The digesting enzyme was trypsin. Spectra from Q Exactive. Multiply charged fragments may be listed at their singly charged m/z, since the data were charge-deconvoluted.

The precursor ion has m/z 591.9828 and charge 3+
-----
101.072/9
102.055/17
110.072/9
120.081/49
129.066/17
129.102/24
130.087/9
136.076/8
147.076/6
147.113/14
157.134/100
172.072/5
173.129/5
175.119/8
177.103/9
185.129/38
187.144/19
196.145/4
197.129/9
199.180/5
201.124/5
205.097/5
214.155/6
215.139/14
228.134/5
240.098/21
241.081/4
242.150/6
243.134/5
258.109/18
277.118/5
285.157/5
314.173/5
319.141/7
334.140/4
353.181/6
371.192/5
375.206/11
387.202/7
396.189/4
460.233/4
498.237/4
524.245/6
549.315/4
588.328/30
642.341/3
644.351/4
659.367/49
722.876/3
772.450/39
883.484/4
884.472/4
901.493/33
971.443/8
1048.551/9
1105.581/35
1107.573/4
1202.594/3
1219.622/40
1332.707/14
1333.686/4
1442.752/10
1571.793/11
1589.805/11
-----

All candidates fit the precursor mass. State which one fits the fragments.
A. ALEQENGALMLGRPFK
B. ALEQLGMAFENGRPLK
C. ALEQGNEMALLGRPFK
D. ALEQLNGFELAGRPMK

D
Matched b and y fragment ions: 5 for A, 6 for B, 5 for C and 13 for D.

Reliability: 99%
Peaks accounted for:
  147.11 y1
  375.21 y3
  588.33 y5
  659.37 y6
  772.45 y7
  901.49 y8
  1048.55 y9
  1105.58 y10
  1219.62 y11
  1332.71 y12
  1589.81 y14
  185.13 b2
  314.17 b3
  129.10 y1-H2O
  130.09 y1-NH3
  642.34 y6-NH3
  883.48 y8-H2O
  884.47 y8-NH3
  1202.59 y11-NH3
  1442.75 y13-H2O
  1571.79 y14-H2O
  157.13 a2
  129.07 AG internal
  172.07 NG internal
  177.10 GF-CO internal
  205.10 GF internal
  214.16 QL-CO internal
  215.14 LE-CO internal
  228.13 LN internal
  240.10 EQ-H2O internal
  242.15 QL internal
  243.13 LE internal
  258.11 EQ internal
  277.12 FE internal
  285.16 LNG internal
  319.14 NGF internal
  334.14 GFE internal
  353.18 LEQ-H2O internal
  371.19 LEQ internal
  101.07 imm Q
  102.06 imm E
  120.08 imm F